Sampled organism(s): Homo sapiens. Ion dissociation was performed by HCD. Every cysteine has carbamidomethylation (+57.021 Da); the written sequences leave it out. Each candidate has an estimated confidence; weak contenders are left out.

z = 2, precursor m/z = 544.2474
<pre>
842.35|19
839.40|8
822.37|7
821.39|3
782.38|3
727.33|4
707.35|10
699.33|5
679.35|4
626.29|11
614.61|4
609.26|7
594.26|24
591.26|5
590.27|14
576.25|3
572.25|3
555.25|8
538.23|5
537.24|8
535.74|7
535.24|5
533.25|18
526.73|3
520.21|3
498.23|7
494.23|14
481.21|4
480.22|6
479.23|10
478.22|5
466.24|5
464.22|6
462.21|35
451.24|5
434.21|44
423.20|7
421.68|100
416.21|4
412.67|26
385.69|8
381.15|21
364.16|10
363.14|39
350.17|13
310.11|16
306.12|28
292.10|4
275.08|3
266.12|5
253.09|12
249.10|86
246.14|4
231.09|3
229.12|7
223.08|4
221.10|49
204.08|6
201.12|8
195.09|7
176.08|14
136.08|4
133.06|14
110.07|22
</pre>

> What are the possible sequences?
{"[-17.0265]-QHGGVAGHDLN": "very strong"}

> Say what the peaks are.
- 110.07: imm(H)
- 133.06: y1
- 195.09: int HG
- 221.10: a2
- 229.12: y2-NH3
- 231.09: b2-H2O
- 246.14: y2
- 249.10: b2
- 253.09: int HD
- 266.12: int AGH
- 306.12: b3
- 310.11: int GHD
- 363.14: b4
- 364.16: b8 2+
- 381.15: int AGHD
- 412.67: b9-H2O 2+
- 421.68: b9 2+
- 423.20: int GHDL
- 434.21: a5
- 462.21: b5
- 478.22: b10 2+
- 480.22: y4-H2O
- 481.21: y4-NH3
- 498.23: y4
- 533.25: b6
- 535.24: prec-H2O 2+
- 535.74: prec-NH3 2+
- 537.24: y5-H2O
- 538.23: y5-NH3
- 555.25: y5
- 572.25: b7-H2O
- 590.27: b7
- 609.26: y6-NH3
- 626.29: y6
- 699.33: a8
- 707.35: y7-H2O
- 727.33: b8
- 782.38: y8
- 821.39: y9-H2O
- 822.37: y9-NH3
- 839.40: y9
- 842.35: b9